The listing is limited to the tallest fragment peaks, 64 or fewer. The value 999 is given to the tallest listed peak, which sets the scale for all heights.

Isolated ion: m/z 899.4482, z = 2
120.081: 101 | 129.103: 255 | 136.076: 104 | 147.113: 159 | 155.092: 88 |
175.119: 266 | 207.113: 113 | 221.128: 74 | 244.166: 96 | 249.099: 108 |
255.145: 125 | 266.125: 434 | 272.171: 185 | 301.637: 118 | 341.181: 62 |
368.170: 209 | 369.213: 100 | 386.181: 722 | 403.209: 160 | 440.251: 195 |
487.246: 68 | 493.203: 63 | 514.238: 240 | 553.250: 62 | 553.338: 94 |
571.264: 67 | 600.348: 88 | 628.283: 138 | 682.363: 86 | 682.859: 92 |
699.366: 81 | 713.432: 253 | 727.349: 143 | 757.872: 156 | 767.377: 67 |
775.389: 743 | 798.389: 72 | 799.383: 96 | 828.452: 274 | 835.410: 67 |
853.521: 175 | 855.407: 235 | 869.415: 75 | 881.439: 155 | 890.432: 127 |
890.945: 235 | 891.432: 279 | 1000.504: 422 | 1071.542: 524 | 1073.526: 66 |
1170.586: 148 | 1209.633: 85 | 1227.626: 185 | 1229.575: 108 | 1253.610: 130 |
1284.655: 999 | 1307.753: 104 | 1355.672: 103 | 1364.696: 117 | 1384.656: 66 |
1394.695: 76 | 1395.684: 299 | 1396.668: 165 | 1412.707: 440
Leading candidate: TFHQGGVAGDDITGGLPR, probability 99%
Mods: none
Molecular formula: C77H120N24O26
Theoretical neutral mass: 1796.8806 Da
Explained intensity: 66%
Measured neutral mass: 1796.882 Da
Interpreted peaks:
immonium F: 120.081
y1: 175.119
a2: 221.128
y2-NH3: 255.145
HQ internal: 266.125
y2: 272.171
b3-H2O: 368.170
b3: 386.181
b4: 514.238
b5-H2O: 553.250
b5: 571.264
y6: 600.348
b6: 628.283
y7: 713.432
b7: 727.349
y16²⁺: 775.389
b8: 798.389
y8: 828.452
b9: 855.407
parent-H2O²⁺: 890.432
parent-NH3²⁺: 890.945
y10: 1000.504
y11: 1071.542
y13-H2O: 1209.633
y13: 1227.626
y14: 1284.655
y15-H2O: 1394.695
y15-NH3: 1395.684
y15: 1412.707

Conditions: Protein cleavage by trypsin. MS2 spectra: HCD, acquired on Q Exactive HF.